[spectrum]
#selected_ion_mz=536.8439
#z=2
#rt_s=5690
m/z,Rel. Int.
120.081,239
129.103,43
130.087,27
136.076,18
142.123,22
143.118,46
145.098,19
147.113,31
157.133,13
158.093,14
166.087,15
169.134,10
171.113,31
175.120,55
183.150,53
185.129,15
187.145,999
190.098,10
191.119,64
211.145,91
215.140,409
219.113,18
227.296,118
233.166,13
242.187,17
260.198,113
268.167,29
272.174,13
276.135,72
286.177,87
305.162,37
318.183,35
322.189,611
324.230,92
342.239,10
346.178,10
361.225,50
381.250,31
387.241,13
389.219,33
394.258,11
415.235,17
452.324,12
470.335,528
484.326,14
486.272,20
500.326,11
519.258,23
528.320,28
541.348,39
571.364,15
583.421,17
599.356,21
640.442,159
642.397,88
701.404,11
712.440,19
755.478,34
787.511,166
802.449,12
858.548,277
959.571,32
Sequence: TLAFGIPIIK
Estimated probability: 0.99
Chemical formula: C53H89N11O12
Calculated mass: 1071.6692 Da
Explained intensity: 73%
Backbone bonds with an ion: 7 of 9
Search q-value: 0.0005
Observed mass: 1071.673 Da
Assignments: 187.145 (a2+), 470.335 (y4+), 215.140 (b2+), 858.548 (y8+), 120.081 (F immonium), 787.511 (y7+), 640.442 (y6+), 260.198 (y2+), 324.230 (int IPI), 211.145 (int IP), 286.177 (b3+), 276.135 (int AFG), 191.119 (int AF-CO), 183.150 (int IP-CO), 143.118 (int GI-CO), 129.103 (y1-H2O+), 318.183 (int FGI), 389.219 (int LAFG), 171.113 (int GI), 381.250 (int GIPI), 147.113 (y1+), 268.167 (b3-H2O+), 130.087 (y1-NH3+), 219.113 (int AF), 583.421 (y5+), 242.187 (y2-H2O+), 415.235 (b4-H2O+), 185.129 (int LA), 157.133 (int LA-CO), 452.324 (y4-H2O+), 394.258 (y7++)

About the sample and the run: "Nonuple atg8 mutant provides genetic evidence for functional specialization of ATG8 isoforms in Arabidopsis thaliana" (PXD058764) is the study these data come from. Sample source (organism): Arabidopsis thaliana. The sample: strain: Col-0; material: seedlings, 7-day-old; extract: streptavidin pull-down of biotinylated proteins, on-bead trypsin digest. Enzymatic digestion was performed using trypsin. Setup: Orbitrap Exploris 480, HCD.